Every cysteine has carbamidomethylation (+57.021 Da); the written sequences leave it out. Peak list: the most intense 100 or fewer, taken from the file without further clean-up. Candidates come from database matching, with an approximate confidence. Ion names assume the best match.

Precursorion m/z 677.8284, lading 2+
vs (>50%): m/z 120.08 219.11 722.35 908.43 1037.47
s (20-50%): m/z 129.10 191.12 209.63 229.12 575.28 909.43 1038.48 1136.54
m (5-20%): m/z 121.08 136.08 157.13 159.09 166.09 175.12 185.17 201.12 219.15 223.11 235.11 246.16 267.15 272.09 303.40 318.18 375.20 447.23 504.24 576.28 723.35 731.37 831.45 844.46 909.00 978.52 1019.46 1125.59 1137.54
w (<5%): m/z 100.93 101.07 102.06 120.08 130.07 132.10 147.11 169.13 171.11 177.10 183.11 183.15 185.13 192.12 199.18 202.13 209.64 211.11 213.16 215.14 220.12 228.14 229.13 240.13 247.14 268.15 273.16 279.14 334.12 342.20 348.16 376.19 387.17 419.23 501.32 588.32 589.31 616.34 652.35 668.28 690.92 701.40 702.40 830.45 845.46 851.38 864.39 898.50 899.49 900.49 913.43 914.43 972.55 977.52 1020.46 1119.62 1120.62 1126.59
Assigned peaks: y1 175.12 | y2 246.16 | y3 375.20 | y4 504.24 | y5 575.28 | y6 722.35 | y7 908.43 | y8 1037.47 | y9 1136.54 | b2 219.11 | b3 318.18 | b4 447.23 | y2-NH3 229.13 | y5-H2O++ 279.14 | y8-H2O 1019.46 | a2 191.12 | a4 419.23 | internal VE-CO 201.12 | internal VE-H2O 211.11 | internal FV-CO 219.15 | internal VE 229.12 | internal FV 247.14 | internal FAE 348.16 | internal FVE 376.19 | imm E 102.06 | imm F 120.08 | imm W 159.09 | imm F 13C 121.08 | a2 13C 192.12 | internal VE-CO 13C 202.13 | b2 13C 220.12 | y5 13C 576.28 | y6 13C 723.35 | y7 13C 909.43 | y8-H2O 13C 1020.46 | y8 13C 1038.48 | y9 13C 1137.54
Candidates:
  AFVEWFAEEAR [secure]
PTMs: none
Calculated mass: 1353.6354 Da
Matched intensity: 68%
Cleavages seen: 9 of 10
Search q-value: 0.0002
Protein match: Succinate-semialdehyde dehydrogenase (Ssadh, Q9VBP6)
Protein's organism: Drosophila melanogaster
Measured neutral mass: 1353.642 Da

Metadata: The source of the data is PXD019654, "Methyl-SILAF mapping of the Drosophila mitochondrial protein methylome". Material from Drosophila melanogaster was analysed. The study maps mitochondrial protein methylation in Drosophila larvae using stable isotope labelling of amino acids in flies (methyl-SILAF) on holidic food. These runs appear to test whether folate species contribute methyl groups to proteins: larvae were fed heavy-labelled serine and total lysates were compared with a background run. Enzymatic digestion was performed using trypsin. Fragmentation used: HCD.